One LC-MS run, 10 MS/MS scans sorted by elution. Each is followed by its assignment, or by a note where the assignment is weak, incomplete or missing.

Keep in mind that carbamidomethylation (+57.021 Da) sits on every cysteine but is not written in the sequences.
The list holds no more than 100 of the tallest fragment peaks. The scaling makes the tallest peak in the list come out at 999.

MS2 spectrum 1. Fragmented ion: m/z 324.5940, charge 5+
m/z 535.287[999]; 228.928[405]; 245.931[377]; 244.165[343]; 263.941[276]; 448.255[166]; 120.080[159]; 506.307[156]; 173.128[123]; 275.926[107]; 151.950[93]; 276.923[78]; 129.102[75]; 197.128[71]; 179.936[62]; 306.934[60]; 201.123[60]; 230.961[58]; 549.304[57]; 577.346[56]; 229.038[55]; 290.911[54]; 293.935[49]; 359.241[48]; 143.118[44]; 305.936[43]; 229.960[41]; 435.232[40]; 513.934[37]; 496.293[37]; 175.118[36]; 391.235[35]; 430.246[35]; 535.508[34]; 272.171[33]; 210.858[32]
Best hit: VPTAPAATSKPGLRPR - 0.90
Molecular formula: C71H123N23O20
Theoretical neutral mass: 1617.9315 Da
Explained peaks: 175.118: y1; 197.128: b2; 272.171: y2; 448.255: b5-H2O; 506.307: y9^2+; 577.346: y11^2+

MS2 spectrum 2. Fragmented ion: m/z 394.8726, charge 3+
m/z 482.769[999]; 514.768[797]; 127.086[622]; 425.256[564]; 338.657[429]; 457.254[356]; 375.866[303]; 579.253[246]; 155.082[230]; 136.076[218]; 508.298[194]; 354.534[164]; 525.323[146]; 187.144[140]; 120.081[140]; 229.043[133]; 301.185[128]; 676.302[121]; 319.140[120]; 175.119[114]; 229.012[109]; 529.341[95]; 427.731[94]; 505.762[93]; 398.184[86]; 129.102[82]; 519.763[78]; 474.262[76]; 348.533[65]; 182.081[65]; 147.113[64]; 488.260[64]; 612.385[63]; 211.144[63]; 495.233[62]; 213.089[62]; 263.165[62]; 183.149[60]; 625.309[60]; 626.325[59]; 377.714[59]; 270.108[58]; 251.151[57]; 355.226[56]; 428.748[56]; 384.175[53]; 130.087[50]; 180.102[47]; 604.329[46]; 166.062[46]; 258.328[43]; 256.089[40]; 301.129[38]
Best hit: GPDGM(ox)ALPRPR - 0.99
Molecular formula: C49H83N17O15S
Theoretical neutral mass: 1181.5975 Da
Explained peaks: 127.086: a2; 155.082: b2; 175.119: y1; 263.165: y4^2+; 270.108: b3; 355.226: y6^2+; 375.866: y10^3+; 425.256: y8-CH4SO^2+; 428.748: y7^2+; 457.254: y8^2+; 482.769: y9-CH4SO^2+; 505.762: y9-H2O^2+; 508.298: y4-NH3; 514.768: y9^2+; 525.323: y4

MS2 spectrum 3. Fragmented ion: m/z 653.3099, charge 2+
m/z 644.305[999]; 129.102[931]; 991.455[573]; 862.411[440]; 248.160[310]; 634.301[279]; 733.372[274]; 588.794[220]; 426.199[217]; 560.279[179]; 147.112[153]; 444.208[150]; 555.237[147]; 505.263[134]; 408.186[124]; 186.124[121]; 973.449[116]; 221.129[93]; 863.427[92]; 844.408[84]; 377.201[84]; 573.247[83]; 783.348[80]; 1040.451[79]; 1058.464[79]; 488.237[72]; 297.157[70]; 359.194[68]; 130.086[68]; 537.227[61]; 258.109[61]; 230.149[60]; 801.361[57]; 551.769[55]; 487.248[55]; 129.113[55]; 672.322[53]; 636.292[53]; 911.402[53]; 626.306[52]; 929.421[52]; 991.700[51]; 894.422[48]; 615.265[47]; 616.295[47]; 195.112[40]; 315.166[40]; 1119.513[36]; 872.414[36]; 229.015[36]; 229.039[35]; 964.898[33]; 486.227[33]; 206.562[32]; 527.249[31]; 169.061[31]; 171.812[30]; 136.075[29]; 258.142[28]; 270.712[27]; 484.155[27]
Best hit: EENTVVSSDPTK - 0.85
Molecular formula: C53H88N14O24
Theoretical neutral mass: 1304.6096 Da
Explained peaks: 129.102: y1-H2O; 130.086: y1-NH3; 147.112: y1; 230.149: y2-H2O; 248.160: y2; 297.157: int. NTV-H2O; 315.166: int. NTV; 444.208: int. ENTV; 555.237: b5-H2O; 573.247: b5; 588.794: y11^2+; 616.295: y6-H2O; 634.301: y6; 644.305: parent-H2O^2+; 672.322: b6; 733.372: y7; 1040.451: b10-H2O; 1058.464: b10

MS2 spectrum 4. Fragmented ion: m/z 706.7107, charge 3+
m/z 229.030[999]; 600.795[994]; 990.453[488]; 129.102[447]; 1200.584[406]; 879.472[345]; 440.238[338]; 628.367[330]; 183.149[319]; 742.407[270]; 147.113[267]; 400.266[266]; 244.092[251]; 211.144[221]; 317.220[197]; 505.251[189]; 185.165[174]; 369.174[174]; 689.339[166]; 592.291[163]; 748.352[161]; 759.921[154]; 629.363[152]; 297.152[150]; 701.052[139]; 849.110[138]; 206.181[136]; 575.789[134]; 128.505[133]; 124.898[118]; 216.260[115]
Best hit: ADGVKEPQTTVIHNPVDGIK - 0.90
Molecular formula: C92H152N26O31
Theoretical neutral mass: 2117.1117 Da
Explained peaks: 129.102: y1-H2O; 147.113: y1; 244.092: b3; 317.220: y3; 440.238: y8^2+; 505.251: b10-H2O^2+; 628.367: y6; 742.407: y7; 759.921: y14^2+; 879.472: y8

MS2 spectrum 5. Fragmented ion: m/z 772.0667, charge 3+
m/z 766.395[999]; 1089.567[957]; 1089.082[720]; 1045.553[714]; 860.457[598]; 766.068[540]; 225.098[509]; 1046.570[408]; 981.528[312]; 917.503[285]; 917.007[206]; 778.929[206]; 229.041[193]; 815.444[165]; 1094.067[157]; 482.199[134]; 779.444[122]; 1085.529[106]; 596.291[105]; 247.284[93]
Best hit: HSQELYATATLQRPGSLAAGSR - 0.90
Molecular formula: C98H160N32O33
Theoretical neutral mass: 2313.1826 Da
Explained peaks: 225.098: b2; 482.199: b4; 766.068: parent-H2O^3+; 766.395: parent-NH3^3+; 778.929: y16^2+; 815.444: y9; 860.457: y17^2+; 917.007: y18^2+; 917.503: y18^2+ iso1; 981.528: y19^2+; 1045.553: y20^2+; 1089.082: y21^2+

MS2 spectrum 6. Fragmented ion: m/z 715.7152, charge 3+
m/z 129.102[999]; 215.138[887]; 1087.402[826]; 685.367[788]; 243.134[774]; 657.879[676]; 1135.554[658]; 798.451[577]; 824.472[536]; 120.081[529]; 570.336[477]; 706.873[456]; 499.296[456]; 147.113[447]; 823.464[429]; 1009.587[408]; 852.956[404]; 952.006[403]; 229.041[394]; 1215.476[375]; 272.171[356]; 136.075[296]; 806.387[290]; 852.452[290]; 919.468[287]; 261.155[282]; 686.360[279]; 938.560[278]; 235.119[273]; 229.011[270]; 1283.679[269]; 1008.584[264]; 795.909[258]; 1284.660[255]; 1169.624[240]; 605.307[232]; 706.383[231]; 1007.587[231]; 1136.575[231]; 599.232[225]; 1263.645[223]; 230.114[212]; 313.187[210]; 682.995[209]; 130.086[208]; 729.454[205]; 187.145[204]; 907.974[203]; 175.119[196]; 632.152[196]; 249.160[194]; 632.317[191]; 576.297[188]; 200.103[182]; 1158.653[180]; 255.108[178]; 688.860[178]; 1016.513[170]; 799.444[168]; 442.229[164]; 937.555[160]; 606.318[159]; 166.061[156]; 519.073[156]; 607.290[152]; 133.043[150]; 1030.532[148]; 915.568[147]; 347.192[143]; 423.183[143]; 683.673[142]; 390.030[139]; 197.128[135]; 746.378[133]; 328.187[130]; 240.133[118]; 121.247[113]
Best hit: LEAQLVDLKSELTETQAEK - 0.99
Molecular formula: C92H157N23O35
Theoretical neutral mass: 2144.1212 Da
Explained peaks: 129.102: y1-H2O; 130.086: y1-NH3; 147.113: y1; 215.138: a2; 243.134: b2; 313.187: int. AQL; 328.187: int. LVD; 347.192: y3; 442.229: b4; 576.297: y5; 632.317: y11^2+; 688.860: y12^2+; 746.378: y13^2+; 795.909: y14^2+; 806.387: y7; 852.452: y15^2+; 852.956: y15^2+ iso1; 907.974: y16-NH3^2+; 919.468: y8; 952.006: y17^2+; 1016.513: y18^2+; 1135.554: y10; 1263.645: y11

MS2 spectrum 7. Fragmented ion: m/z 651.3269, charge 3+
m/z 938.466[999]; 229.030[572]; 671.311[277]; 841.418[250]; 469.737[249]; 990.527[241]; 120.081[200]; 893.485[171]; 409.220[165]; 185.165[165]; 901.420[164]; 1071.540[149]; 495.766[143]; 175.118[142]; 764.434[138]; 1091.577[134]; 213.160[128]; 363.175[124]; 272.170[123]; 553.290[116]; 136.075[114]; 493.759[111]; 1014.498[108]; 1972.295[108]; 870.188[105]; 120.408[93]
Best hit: ASQLYSHNLPGLFDYAR - 0.90
Molecular formula: C89H130N24O26
Theoretical neutral mass: 1950.9588 Da
Explained peaks: 120.081: F immonium; 136.075: Y immonium; 175.118: y1; 409.220: y3; 469.737: y8^2+; 671.311: y5; 841.418: y7; 901.420: b8; 938.466: y8; 1014.498: b9

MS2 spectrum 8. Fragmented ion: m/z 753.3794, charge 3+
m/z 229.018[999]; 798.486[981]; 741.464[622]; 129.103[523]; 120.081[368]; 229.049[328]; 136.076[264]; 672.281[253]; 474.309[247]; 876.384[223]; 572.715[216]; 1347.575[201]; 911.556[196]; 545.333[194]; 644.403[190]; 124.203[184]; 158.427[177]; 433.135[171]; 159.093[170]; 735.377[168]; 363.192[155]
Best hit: EHQNYFGIDENLGPVAVSIR - 0.90
Molecular formula: C100H152N28O32
Theoretical neutral mass: 2257.1127 Da
Explained peaks: 120.081: F immonium; 136.076: Y immonium; 474.309: y4; 545.333: y5; 644.403: y6; 672.281: b5; 741.464: y7; 798.486: y8; 911.556: y9; 1347.575: b11

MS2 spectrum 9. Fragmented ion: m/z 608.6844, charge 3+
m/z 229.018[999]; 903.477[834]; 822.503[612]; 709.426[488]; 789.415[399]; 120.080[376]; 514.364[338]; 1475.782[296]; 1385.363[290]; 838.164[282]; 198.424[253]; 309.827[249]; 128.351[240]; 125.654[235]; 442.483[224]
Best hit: KLLPADALVNCDLLLR - 0.90
Molecular formula: C81H142N22O23S
Theoretical neutral mass: 1823.0339 Da
Explained peaks: 514.364: y4; 709.426: b7; 789.415: y6; 822.503: b8; 903.477: y7

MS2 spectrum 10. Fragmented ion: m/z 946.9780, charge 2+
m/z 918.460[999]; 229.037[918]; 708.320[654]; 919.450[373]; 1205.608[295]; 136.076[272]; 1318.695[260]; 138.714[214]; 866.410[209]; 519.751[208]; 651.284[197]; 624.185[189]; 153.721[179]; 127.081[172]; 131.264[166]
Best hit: TGESTVLSSIPLPSDDFK - 0.60
Explained peaks: 708.320: y6; 918.460: y8; 1205.608: y11; 1318.695: y12

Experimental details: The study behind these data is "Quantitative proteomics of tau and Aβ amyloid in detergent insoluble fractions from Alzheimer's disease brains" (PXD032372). Organism(s): Homo sapiens. Sarkosyl-insoluble pellets from frontal cortex of Alzheimer's disease brains were analysed by quantitative proteomics to measure amyloid-beta and tau peptides and their modifications. All runs are from AD brains; there is no control group. The peptides come from proteins digested with trypsin. Instrument: Orbitrap Eclipse, HCD.